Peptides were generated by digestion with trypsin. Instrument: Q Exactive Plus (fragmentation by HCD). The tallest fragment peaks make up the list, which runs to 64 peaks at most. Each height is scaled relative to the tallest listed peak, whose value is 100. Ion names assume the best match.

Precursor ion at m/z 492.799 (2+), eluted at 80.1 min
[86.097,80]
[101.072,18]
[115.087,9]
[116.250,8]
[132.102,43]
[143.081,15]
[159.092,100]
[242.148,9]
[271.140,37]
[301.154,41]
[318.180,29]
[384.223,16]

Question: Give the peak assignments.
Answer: y1 132.102 | y2 318.180 | b2 143.081 | b3 271.140 | b4 384.223 | a2 115.087 | internal QL 242.148 | L/I immonium 86.097 | Q immonium 101.072 | W immonium 159.092

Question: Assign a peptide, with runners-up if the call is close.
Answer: AAQLIGIWL, 0.99

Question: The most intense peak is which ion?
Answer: That peak, m/z 159.092, is W immonium: the immonium ion of tryptophan.

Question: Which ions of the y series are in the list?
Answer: y1 and y2.

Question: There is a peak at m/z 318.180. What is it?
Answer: The m/z 318.180 peak is y2, meaning the last 2 residues (WL), charge 1+.